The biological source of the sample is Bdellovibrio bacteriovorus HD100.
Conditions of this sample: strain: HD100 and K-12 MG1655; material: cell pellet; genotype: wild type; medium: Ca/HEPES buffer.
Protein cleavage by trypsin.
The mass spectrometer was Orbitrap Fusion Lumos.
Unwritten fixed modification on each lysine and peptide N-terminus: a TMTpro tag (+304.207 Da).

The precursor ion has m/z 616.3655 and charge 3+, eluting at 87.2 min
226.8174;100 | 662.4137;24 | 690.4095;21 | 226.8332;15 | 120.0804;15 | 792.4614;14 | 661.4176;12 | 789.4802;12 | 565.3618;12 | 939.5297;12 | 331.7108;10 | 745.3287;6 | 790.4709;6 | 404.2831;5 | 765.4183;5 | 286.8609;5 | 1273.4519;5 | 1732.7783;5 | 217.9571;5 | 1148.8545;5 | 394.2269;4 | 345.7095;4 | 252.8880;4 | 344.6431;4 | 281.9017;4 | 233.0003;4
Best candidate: VTVGMFFVPGGK
Certainty: very strong, 98%
Modifications: only the fixed ones; Intensity explained: 32%; Bonds covered: 6 of 11; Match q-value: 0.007; Source protein: Tail-specific protease (prc, Q6MP94); Location: 501-512; Protein's organism: Bdellovibrio bacteriovorus; Measured neutral mass: 1846.075 Da; Order not shown by the fragments: T2-G4, F7-V8, G10-K12
Fragment matches: y4 662.4137 | imm(F) 120.0804 | b5 792.4614 | b4 661.4176 | y3 565.3618 | b6 939.5297 | y4++ 331.7108 | b1 404.2831